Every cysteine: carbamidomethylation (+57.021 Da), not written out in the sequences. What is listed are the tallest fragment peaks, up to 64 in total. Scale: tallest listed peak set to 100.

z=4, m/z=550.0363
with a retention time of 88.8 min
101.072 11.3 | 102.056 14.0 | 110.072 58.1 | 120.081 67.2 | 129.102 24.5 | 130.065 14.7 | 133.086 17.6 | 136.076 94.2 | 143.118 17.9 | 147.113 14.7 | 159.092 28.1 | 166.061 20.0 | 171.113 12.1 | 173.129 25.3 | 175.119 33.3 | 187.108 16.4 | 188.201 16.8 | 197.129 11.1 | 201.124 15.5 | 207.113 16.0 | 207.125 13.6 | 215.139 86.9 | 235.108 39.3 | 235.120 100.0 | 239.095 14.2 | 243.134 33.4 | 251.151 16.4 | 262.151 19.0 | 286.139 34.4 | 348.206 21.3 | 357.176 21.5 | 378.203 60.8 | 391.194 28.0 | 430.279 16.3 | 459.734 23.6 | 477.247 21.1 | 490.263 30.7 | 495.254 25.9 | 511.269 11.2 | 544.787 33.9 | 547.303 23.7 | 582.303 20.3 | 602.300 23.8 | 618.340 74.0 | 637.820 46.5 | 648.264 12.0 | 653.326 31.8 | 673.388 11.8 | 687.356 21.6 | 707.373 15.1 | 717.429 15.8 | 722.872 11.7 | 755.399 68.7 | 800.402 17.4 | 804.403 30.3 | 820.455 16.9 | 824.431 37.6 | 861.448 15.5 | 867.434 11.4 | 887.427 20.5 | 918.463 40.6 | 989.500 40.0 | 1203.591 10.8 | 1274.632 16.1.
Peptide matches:
1. LEPHIYAVADVAYHAMLQR	confident
PTMs: none; Formula: C100H153N27O27S; Monoisotopic mass: 2196.1150 Da; Explained intensity: 70%; Protein's organism: Homo sapiens; Neutral mass: 2196.116 Da
Ion assignments: 101.07 = imm. Q, 102.06 = imm. E, 110.07 = imm. H, 136.08 = imm. Y, 143.12 = int(AV-28), 171.11 = int(AV), 175.12 = y1, 207.11 = int(YA-28), 207.13 = int(PH-28), 215.14 = a2, 235.11 = int(YA), 235.12 = int(PH), 243.13 = b2, 251.15 = int(HI), 286.14 = int(VAD), 348.21 = int(PHI), 357.18 = int(AVAD), 378.20 = y6^2, 459.73 = y7^2, 477.25 = b4, 495.25 = y8^2, 511.27 = int(PHIY), 544.79 = y9^2, 547.30 = y4, 582.30 = int(PHIYA), 602.30 = y10^2, 618.34 = y5, 637.82 = y11^2, 687.36 = y12^2, 722.87 = y13^2, 755.40 = y6, 804.40 = y14^2, 824.43 = b7, 918.46 = y7, 989.50 = y8, 1203.59 = y10, 1274.63 = y11

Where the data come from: Species sampled: Homo sapiens. The sample: material: kidney tissue; method: LC-MS/MS, Q Exactive HF. Protein digestion was performed with trypsin. Fragmented by HCD.